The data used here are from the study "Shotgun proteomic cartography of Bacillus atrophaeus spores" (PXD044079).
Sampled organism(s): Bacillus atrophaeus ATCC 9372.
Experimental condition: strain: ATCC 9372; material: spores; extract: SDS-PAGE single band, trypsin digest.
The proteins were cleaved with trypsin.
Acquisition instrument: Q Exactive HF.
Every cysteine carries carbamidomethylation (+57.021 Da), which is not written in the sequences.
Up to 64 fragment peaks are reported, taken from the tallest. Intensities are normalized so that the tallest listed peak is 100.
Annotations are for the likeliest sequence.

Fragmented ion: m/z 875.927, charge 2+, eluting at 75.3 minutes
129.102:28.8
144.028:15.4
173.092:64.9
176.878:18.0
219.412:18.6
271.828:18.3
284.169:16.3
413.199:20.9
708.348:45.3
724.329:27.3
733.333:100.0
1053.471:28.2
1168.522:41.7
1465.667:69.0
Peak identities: 129.102 y(1)-H2O; 173.092 b(2); 284.169 y(2); 413.199 internal PSLD; 708.348 y(6); 724.329 y(13)-H2O++; 733.333 y(13)++; 1053.471 y(9); 1168.522 y(10); 1465.667 y(13)
Suggested sequence: TALPSLDDMVSAEHHK (probable)
Formula: C74H119N21O26S | Share of listed intensity explained: 86% | Backbone bonds with an ion: 6 of 15 | From protein: Dihydroxyacetone/glyceraldehyde kinase (BATR1942_05715, A0ABM5LWF2) | Residues: 212-227 | Residues the ladder does not order: T1-A2, P4-L6, D8-V10, S11-H14, H15-K16